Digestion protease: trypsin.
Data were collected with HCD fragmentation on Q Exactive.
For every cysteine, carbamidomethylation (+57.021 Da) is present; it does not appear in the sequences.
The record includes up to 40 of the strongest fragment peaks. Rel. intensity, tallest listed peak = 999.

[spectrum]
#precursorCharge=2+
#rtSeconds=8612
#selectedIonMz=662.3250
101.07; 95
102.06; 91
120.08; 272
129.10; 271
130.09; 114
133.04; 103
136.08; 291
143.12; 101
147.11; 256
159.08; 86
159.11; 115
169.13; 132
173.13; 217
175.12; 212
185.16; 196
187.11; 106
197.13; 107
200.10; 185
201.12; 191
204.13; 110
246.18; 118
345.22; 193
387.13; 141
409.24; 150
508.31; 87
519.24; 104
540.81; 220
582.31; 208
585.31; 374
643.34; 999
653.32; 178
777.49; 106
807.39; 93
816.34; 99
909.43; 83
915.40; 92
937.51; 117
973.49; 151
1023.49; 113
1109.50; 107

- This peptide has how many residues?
  Its length is 11 residues.

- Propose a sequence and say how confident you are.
    CPECGLVVYVK (confidence 0.99)

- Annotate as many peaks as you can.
  immonium E (102.06), y1-H2O (129.10), y1-NH3 (130.09), a1 (133.04), immonium Y (136.08), y1 (147.11), y2 (246.18), b3 (387.13), y3 (409.24), y4 (508.31), y10²⁺ (582.31), precursor-H2O²⁺ (653.32), y7 (777.49), b7 (816.34), b8 (915.40), y8 (937.51)

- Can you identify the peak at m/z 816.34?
  For m/z 816.34, the assignment is b7: the first 7 residues (CPECGLV), charge 1+.